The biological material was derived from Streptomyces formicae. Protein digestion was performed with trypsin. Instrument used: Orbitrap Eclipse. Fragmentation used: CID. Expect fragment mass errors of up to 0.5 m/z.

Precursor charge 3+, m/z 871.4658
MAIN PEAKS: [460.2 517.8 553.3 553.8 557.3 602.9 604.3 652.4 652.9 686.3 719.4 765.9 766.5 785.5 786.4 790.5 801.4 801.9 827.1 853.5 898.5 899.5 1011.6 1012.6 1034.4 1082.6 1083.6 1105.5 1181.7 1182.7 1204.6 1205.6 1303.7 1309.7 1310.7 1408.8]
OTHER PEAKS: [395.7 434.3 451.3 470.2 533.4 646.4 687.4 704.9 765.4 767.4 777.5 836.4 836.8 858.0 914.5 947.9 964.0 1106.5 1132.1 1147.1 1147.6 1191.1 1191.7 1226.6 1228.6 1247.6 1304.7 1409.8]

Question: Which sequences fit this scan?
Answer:
- [+304.2071]-EVADAEDAVVQVALLVESHTGR: firm, 99%

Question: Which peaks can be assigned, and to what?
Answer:
470.2: y4
557.3: y5
686.3: y6
785.5: y7
898.5: y8
1011.6: y9
1082.6: y10
1181.7: y11
1309.7: y12
1408.8: y13
704.9: y13²⁺
947.9: y18²⁺
434.3: b1
533.4: b2
604.3: b3
719.4: b4
790.5: b5
1034.4: b7
1105.5: b8
553.3: b8²⁺
1204.6: b9
1303.7: b10
652.4: b10²⁺
765.9: b12²⁺
801.4: b13²⁺
858.0: b14²⁺
914.5: b15²⁺
964.0: b16²⁺
1191.1: b20²⁺
646.4: y12-H2O²⁺
687.4: y6 isotope
786.4: y7 isotope
899.5: y8 isotope
1012.6: y9 isotope
1083.6: y10 isotope
1106.5: b8 isotope
1182.7: y11 isotope
1205.6: b9 isotope
1304.7: b10 isotope
1310.7: y12 isotope
1409.8: y13 isotope

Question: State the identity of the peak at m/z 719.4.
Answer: m/z 719.4 is due to b4, that is, the first 4 residues (EVAD), charge 1+.